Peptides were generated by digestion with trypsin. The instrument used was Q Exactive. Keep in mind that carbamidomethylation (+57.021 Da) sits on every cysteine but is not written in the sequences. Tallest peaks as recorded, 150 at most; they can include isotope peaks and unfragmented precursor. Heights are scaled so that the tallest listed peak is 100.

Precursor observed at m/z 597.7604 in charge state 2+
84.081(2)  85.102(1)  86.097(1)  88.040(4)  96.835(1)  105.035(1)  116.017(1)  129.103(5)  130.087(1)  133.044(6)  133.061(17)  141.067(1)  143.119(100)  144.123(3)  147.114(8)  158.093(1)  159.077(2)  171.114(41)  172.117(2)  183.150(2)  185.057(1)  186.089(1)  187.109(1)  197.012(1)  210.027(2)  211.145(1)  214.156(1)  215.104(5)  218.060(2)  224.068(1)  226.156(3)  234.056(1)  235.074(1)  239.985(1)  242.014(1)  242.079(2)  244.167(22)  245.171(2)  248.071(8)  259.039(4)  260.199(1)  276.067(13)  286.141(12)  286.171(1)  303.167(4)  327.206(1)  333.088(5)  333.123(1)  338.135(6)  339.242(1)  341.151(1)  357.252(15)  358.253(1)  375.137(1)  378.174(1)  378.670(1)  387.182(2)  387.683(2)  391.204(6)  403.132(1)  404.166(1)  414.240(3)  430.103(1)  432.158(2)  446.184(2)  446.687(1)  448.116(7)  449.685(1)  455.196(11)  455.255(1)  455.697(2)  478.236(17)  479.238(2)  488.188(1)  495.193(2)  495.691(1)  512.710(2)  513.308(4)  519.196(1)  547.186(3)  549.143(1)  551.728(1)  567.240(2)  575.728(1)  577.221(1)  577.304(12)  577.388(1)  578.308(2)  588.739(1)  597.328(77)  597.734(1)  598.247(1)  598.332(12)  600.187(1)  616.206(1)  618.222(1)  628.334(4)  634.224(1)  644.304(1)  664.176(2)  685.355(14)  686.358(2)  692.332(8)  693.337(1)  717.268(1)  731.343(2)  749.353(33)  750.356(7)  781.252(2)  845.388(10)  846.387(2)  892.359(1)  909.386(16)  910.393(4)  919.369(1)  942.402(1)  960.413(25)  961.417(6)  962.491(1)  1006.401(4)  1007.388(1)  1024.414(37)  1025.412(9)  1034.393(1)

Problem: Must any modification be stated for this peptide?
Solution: Yes, oxidation on M9.

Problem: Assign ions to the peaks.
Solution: 84.08 (Imm-K-NH3) | 88.04 (Imm-D) | 129.10 (y1-H2O) | 130.09 (y1-NH3) | 133.04 (Imm-C(cam)) | 143.12 (a2) | 144.12 (a2 isotope) | 147.11 (y1) | 171.11 (b2) | 172.12 (b2 isotope) | 187.11 (int. VS) | 215.10 (int. VD) | 218.06 (int. CG) | 226.16 (y2-H2O) | 235.07 (int. SM[Oxidation]) | 244.17 (y2) | 245.17 (y2 isotope) | 248.07 (int. DC-CO) | 276.07 (int. DC) | 286.14 (b3) | 327.21 (y3-CH4SO) | 333.09 (int. DCG) | 375.14 (int. VDC) | 391.20 (y3) | 414.24 (y4-CH4SO) | 432.16 (int. VDCG) | 448.12 (int. DCGD) | 455.20 (y8^2+) | 455.70 (y8^2+ isotope) | 478.24 (y4) | 479.24 (y4 isotope) | 512.71 (y9^2+) | 513.31 (y5-CH4SO) | 577.30 (y5) | 578.31 (y5 isotope) | 618.22 (b6) | 628.33 (y6-CH4SO) | 685.36 (y7-CH4SO) | 686.36 (y7-CH4SO isotope) | 692.33 (y6) | 693.34 (y6 isotope) | 731.34 (y7-H2O) | 749.35 (y7) | 750.36 (y7 isotope) | 845.39 (y8-CH4SO) | 846.39 (y8-CH4SO isotope) | 892.36 (y8-NH3) | 909.39 (y8) | 910.39 (y8 isotope) | 960.41 (y9-CH4SO) | 961.42 (y9-CH4SO isotope) | 1006.40 (y9-H2O) | 1007.39 (y9-NH3) | 1024.41 (y9) | 1025.41 (y9 isotope)

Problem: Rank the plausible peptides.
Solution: AVDCGDVSM[Oxidation]PK
Estimated probability: 0.99

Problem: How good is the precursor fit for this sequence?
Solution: Since the calculated m/z is 597.7601, the error works out to +0.5 ppm.